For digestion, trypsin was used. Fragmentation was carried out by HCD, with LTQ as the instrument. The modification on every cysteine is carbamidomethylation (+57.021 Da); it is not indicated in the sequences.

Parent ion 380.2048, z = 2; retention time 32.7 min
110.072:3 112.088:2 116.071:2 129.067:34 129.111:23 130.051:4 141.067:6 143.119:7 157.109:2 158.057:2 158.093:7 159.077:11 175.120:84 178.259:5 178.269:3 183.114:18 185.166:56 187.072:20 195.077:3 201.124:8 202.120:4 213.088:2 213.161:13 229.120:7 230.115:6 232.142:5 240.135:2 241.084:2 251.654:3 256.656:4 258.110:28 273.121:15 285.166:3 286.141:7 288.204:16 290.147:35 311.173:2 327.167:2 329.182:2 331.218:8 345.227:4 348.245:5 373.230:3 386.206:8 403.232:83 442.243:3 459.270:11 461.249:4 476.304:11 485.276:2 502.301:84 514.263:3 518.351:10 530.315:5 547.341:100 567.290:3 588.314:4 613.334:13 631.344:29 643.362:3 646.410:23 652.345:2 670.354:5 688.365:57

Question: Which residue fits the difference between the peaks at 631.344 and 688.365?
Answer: The gap equals 57.021 and corresponds to glycine (G), which has a residue mass of 57.021.

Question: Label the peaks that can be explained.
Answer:
ion	m/z
y4	502.301
y1	175.120
y3	403.232
y6	688.365
int. VI-CO	185.166
y2	290.147
b2	129.067
y5	631.344
b3	258.110
int. GE	187.072
y2-NH3	273.121
int. VI	213.161
y5-H2O	613.334
int. GE-CO	159.077
y3-NH3	386.206
int. EV-CO	201.124
y1-NH3	158.093
int. EV	229.120
int. GEV	286.141
a3	230.115
y6-H2O	670.354
y4(2+)	251.654
y1-H2O	157.109
y4-NH3	485.276
imm(R-NH3)	112.088

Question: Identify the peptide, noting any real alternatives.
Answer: AGEVIDR, probability 0.99

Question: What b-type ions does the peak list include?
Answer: b2 and b3.

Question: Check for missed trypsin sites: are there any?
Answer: It has none.